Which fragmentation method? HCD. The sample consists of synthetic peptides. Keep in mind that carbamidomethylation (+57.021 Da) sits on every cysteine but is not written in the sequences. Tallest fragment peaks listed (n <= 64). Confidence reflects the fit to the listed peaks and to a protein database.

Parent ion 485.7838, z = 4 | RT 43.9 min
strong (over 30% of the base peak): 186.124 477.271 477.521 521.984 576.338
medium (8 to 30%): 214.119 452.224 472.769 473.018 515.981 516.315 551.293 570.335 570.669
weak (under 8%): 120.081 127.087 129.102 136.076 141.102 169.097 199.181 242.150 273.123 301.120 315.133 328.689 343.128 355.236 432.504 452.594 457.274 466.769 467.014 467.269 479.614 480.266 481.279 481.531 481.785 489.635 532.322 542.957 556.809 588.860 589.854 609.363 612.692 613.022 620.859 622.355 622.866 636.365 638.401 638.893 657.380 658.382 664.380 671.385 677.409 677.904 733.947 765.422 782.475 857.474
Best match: NVYPLLKPLHTIVGYGR
Assignment confidence: almost certain
Mods: none; Theoretical neutral mass: 1939.1044 Da; Backbone bonds with an ion: 13 of 16; Neutral mass: 1939.106 Da
What each peak is:
m/z 576.338: y15(3+)
m/z 521.984: y14(3+)
m/z 186.124: a2
m/z 570.669: b15(3+) M+1
m/z 570.335: b15(3+)
m/z 551.293: y5
m/z 214.119: b2
m/z 516.315: b14(3+) M+1
m/z 452.224: y4
m/z 515.981: b14(3+)
m/z 556.809: y10(2+)
m/z 136.076: Imm-Y
m/z 609.363: y16(3+)
m/z 481.531: precursor-17(4+)
m/z 481.785: precursor-17(4+) M+1
m/z 782.475: y14(2+)
m/z 733.947: y13(2+)
m/z 620.859: y11(2+)
m/z 481.279: precursor-18(4+)
m/z 765.422: y7
m/z 664.380: y6
m/z 489.635: y13(3+)
m/z 677.409: y12(2+)
m/z 432.504: y15(4+)
m/z 457.274: y16(4+)